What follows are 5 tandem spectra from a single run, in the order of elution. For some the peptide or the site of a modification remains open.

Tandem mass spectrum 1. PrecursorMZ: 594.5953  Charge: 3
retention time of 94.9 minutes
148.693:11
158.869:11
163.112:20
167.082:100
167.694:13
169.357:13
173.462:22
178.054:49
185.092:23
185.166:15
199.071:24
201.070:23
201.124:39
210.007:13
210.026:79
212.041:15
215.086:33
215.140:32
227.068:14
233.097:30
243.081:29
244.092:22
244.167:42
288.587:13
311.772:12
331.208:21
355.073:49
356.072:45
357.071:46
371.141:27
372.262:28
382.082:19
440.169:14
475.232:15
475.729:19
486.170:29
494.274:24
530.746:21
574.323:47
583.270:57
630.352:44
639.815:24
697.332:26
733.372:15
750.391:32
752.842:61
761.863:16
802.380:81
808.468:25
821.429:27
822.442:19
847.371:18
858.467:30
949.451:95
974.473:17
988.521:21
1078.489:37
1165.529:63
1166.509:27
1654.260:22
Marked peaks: no ion series assigned
Likeliest peptide: unassigned

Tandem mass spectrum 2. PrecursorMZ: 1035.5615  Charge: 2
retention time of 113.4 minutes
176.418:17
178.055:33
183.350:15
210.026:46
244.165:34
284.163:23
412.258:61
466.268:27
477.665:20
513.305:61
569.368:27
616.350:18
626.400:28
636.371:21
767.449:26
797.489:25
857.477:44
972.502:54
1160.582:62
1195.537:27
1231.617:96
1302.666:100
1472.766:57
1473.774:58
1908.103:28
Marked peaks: y7 767.449, b9 1160.582, b10 +A 1231.617, b11 +A 1302.666, b13 +AV 1472.766, b13 M+1 1473.774
Likeliest peptide: AC(+57.02)ELFLRNRAAAVHTAIR as its M+1 isotope [very low]; MLFLPESARWIQRTHGK [very low]

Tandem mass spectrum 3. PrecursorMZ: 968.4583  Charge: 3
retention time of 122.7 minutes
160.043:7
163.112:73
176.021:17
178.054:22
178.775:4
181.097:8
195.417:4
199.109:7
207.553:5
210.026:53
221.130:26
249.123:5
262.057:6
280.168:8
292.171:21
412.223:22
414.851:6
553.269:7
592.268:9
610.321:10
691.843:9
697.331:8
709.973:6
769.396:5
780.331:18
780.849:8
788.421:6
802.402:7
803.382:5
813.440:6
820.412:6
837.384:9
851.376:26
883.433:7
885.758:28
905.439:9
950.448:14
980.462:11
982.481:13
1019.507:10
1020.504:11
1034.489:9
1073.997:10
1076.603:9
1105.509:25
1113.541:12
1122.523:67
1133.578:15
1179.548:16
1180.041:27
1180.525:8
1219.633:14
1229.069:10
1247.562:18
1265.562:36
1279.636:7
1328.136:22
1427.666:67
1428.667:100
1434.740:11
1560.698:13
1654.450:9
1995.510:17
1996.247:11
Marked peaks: no ion series assigned
Likeliest peptide: none found

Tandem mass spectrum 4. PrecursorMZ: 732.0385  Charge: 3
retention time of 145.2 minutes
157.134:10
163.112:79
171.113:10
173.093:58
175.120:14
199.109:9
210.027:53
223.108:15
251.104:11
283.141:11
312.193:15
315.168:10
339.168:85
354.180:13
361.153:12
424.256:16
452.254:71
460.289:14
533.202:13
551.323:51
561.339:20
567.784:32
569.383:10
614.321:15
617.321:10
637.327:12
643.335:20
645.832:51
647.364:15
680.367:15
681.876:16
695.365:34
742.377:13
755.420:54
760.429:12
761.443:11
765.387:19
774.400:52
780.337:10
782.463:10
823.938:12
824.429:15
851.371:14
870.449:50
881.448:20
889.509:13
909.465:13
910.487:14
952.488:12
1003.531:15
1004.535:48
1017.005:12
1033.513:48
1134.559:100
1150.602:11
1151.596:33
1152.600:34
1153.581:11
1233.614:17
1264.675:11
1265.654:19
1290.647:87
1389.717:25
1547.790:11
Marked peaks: no ion series assigned
Likeliest peptide: unassigned

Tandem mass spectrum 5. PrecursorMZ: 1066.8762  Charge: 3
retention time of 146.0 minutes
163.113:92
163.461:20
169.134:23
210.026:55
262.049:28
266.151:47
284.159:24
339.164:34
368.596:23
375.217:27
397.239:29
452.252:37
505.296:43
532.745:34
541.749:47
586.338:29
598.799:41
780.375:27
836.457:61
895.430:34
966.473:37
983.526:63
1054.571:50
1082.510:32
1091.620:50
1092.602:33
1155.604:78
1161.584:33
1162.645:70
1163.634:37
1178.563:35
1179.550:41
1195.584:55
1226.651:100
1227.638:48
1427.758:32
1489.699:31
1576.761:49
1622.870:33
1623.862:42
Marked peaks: y5 505.296, y8 +AM(+15.99)L 836.457, y9 +F 983.526, y10 +A 1054.571, y11 +T 1155.604, y12 +A 1226.651, y16 1622.870, b7 780.375, b10++ +STN 541.749, b11 +I 1195.584, b13 +FF 1489.699, b14 +S 1576.761, y11-CH4SO 1091.620, y12-CH4SO 1162.645, b10-H2O++ 532.745, b11-NH3 1178.563, internal-SPV-H2O 266.151, internal-SPV 284.159, y16 M+1 1623.862
Likeliest peptide: QLAHQSN(+0.98)STNIFFSPVSIATAFAM(+15.99)LSLGTK [low]; QLAHQSNSTN(+0.98)IFFSPVSIATAFAM(+15.99)LSLGTK [very low]; Q(+0.98)LAHQSNSTNIFFSPVSIATAFAM(+15.99)LSLGTK [very low]; QLAHQ(+0.98)SNSTNIFFSPVSIATAFAM(+15.99)LSLGTK [very low]

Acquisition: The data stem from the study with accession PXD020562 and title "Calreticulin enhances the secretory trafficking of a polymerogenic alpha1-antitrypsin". The sample under study is from Homo sapiens. Recorded for this sample: strain: Huh7.5; material: hepatoma cells; treatment: transfected with eYFP-ATZ; extract: GFP-Trap pull-down of eYFP-ATZ. The sample was digested using trypsin. Tandem mass spectra were obtained by HCD.